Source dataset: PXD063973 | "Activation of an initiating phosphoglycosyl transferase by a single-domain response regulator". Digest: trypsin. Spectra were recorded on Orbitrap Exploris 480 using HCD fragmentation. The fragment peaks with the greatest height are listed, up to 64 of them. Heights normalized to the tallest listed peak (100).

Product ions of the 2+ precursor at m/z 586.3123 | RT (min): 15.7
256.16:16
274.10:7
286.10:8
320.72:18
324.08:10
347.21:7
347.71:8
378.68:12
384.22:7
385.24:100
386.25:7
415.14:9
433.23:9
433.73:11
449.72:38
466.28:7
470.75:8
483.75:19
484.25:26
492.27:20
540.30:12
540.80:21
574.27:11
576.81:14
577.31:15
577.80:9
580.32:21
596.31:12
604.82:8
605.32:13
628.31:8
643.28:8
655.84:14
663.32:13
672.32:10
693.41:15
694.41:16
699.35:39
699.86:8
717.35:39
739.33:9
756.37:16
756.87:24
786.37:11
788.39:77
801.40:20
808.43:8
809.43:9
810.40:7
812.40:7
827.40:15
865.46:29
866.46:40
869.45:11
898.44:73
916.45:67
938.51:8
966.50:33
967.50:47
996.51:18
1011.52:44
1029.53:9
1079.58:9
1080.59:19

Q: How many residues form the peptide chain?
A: Its length is 12 residues.

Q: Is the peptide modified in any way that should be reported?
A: No modifications to list.

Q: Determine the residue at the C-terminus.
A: That is alanine (A).

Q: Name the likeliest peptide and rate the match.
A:
1. AAIQAGRDDLAA (fairly high)

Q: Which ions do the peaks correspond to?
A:
717.35,y7
788.39,y8 +A
916.45,y9 +Q
1029.53,y10 +I
256.16,b3 +AAI
384.22,b4 +Q
898.44,b9
449.72,b9++
1011.52,b10 +L
577.31,precursor-H2O++

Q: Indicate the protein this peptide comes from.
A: PspA/IM30 family protein (MXAN_5703, Q1D0I2), residues 75 to 86.

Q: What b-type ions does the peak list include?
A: b3, b4, b9 and b10.